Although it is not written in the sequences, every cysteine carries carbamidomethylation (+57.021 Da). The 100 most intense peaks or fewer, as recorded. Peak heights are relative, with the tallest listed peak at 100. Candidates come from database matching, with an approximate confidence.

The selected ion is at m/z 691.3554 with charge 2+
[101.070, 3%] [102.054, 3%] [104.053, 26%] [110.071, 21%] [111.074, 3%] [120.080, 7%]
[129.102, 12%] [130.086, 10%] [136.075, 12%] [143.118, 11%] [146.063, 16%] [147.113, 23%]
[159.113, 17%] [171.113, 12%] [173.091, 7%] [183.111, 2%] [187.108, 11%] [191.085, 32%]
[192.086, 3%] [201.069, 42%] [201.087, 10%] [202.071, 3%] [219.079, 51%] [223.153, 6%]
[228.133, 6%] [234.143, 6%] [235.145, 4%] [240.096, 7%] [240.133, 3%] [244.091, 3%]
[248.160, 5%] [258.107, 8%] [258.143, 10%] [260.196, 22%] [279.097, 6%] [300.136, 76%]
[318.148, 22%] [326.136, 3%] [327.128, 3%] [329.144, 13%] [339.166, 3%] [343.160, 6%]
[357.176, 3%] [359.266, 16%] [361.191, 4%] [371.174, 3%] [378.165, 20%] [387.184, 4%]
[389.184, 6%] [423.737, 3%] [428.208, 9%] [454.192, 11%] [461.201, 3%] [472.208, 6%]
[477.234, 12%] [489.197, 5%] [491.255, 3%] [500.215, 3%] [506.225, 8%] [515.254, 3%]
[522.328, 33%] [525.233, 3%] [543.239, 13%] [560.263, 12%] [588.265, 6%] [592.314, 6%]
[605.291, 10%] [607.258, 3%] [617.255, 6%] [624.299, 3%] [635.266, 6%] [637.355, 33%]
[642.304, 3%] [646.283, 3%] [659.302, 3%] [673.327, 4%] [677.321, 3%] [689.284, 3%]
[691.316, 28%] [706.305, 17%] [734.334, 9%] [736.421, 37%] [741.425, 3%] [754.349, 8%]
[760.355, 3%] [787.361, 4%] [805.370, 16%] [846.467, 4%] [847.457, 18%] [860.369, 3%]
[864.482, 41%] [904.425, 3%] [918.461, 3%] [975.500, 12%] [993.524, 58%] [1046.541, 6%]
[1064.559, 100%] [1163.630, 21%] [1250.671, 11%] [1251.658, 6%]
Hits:
1) MSVAEQVDYVIK (prob. 99%)
Share of listed intensity explained: 74%
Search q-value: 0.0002
Annotated peaks:
y1: 147.113
y2: 260.196
y3: 359.266
y4: 522.328
y5: 637.355
y6: 736.421
y7: 864.482
y8: 993.524
y9: 1064.559
y10: 1163.630
y11: 1250.671
b2: 219.079
b3: 318.148
b4: 389.184
b6: 646.283
y1-H2O: 129.102
y1-NH3: 130.086
y7-H2O: 846.467
y7-NH3: 847.457
y7-H2O++: 423.737
y9-H2O: 1046.541
b2-H2O: 201.069
b3-H2O: 300.136
b4-H2O: 371.174
b5-H2O: 500.215
a2: 191.085
a4: 361.191
internal VA-CO: 143.118
internal SV-CO: 159.113
internal VA: 171.113
internal AE-CO: 173.091
internal SV: 187.108
internal AE: 201.087
internal QV: 228.133
internal EQ-H2O: 240.096
internal SVA-H2O: 240.133
internal EQ: 258.107
internal SVA: 258.143
internal DY: 279.097
internal AEQ: 329.144
internal EQV-H2O: 339.166
internal QVD: 343.160
internal EQV: 357.176
internal VDY: 378.165
internal SVAE: 387.184
internal VDYV: 477.234
internal QVDY: 506.225
imm. Q: 101.070
imm. E: 102.054
imm. M: 104.053
imm. Y: 136.075
a2 iso1: 192.086
b2-H2O iso1: 202.071

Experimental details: The peptides result from digestion with trypsin. Instrument of acquisition: Orbitrap Fusion Lumos.